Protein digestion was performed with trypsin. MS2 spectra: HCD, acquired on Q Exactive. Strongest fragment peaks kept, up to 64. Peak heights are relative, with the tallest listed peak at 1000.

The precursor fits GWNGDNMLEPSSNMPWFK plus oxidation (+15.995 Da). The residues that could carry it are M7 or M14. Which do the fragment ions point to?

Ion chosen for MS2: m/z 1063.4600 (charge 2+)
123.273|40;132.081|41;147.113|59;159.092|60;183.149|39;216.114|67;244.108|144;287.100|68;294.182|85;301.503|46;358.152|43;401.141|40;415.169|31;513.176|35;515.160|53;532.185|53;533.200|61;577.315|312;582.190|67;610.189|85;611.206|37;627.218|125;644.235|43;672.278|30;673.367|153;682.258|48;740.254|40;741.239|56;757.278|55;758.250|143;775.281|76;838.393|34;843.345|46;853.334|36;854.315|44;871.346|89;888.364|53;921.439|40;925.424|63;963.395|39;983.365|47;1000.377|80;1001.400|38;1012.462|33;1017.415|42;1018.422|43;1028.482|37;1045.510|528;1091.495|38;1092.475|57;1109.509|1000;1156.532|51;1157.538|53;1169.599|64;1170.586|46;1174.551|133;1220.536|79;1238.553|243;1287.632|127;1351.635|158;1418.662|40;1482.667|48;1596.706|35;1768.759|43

The signal assigned to y9 at 1109.509, y10 at 1238.553 and y11 at 1351.635 is compatible with M14 and not with M7. Result: site M14, GWNGDNMLEPSSNM[Oxidation]PWFK.

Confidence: 99%
Peak annotations: 147.113 y1, 294.182 y2, 577.315 y4, 838.393 y6, 925.424 y7, 1012.462 y8, 1109.509 y9, 1238.553 y10, 1351.635 y11, 1482.667 y12, 1596.706 y13, 1768.759 y15, 244.108 b2, 358.152 b3, 415.169 b4, 644.235 b6, 775.281 b7, 888.364 b8, 1017.415 b9, 1045.510 y9-CH4SO, 1091.495 y9-H2O, 1092.475 y9-NH3, 1174.551 y10-CH4SO, 1220.536 y10-H2O, 1287.632 y11-CH4SO, 513.176 b5-NH3, 627.218 b6-NH3, 757.278 b7-H2O, 758.250 b7-NH3, 871.346 b8-NH3, 1000.377 b9-NH3, 216.114 a2, 287.100 int NGD, 401.141 int NGDN, 533.200 int PSSNM[Oxidation], 159.092 Imm-W, 1018.422 b9 iso1